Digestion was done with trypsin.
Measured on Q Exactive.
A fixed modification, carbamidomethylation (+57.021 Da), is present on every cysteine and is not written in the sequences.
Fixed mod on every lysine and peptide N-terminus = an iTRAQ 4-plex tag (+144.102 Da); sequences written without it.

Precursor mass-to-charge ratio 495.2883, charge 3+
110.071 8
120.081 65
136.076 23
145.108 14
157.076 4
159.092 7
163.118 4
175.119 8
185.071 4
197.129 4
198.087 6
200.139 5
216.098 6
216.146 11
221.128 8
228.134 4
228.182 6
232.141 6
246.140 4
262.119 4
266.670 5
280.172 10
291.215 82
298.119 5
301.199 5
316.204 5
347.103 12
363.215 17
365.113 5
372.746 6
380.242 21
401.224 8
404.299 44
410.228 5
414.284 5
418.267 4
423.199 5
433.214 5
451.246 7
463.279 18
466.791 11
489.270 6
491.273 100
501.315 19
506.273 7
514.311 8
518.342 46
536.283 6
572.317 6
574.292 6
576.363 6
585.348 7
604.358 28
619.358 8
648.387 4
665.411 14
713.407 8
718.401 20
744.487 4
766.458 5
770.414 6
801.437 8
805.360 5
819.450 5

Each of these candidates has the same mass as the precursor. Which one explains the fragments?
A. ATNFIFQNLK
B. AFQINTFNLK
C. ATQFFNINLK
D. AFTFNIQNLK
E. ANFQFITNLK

AFQINTFNLK (B).

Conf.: high, 99%
Explained peaks: 291.215 -> y(1)+; 404.299 -> y(2)+; 518.342 -> y(3)+; 665.411 -> y(4)+; 766.458 -> y(5)+; 216.146 -> b(1)+; 363.215 -> b(2)+; 491.273 -> b(3)+; 604.358 -> b(4)+; 718.401 -> b(5)+; 819.450 -> b(6)+; 501.315 -> y(3)-NH3+; 648.387 -> y(4)-NH3+; 801.437 -> b(6)-H2O+; 463.279 -> a(3)+; 576.363 -> a(4)+; 198.087 -> NT-H2O internal; 200.139 -> IN-CO internal; 216.098 -> NT internal; 228.134 -> IN internal; 262.119 -> FN internal; 120.081 -> imm F; 145.108 -> whole tag